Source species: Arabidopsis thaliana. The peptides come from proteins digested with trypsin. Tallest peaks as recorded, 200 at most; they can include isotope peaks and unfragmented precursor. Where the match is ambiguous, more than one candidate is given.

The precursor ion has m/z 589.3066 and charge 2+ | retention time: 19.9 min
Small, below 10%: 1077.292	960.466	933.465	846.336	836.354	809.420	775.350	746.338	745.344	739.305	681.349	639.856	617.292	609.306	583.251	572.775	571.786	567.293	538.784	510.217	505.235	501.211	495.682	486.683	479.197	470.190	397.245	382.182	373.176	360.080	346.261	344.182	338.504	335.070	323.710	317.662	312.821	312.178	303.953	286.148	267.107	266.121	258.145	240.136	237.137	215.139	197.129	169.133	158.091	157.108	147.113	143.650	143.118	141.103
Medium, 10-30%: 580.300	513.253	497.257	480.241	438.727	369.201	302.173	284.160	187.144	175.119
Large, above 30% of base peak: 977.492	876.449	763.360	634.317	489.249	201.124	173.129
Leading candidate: TVTIEHQGHR, probability 99%
Formula: C49H80N18O16 | Theoretical neutral mass: 1176.6000 Da | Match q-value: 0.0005 | Order not shown by the fragments: none
Peaks accounted for:
* 157.11 = y1-H2O
* 158.09 = y1-NH3
* 173.13 = a2
* 175.12 = y1
* 187.14 = int. TI-CO
* 197.13 = int. TI-H2O
* 201.12 = b2
* 215.14 = int. TI
* 267.11 = int. EH
* 284.16 = b3-H2O
* 302.17 = b3
* 312.18 = y2
* 317.66 = y5^2
* 344.18 = int. TIE
* 369.20 = y3
* 373.18 = y6-H2O^2
* 382.18 = y6^2
* 397.25 = b4-H2O
* 438.73 = y7^2
* 489.25 = y8^2
* 497.26 = y4
* 538.78 = y9^2
* 580.30 = parent-H2O^2
* 617.29 = y5-NH3
* 634.32 = y5
* 681.35 = b6
* 745.34 = y6-H2O
* 763.36 = y6
* 809.42 = b7
* 876.45 = y7
* 960.47 = y8-NH3
* 977.49 = y8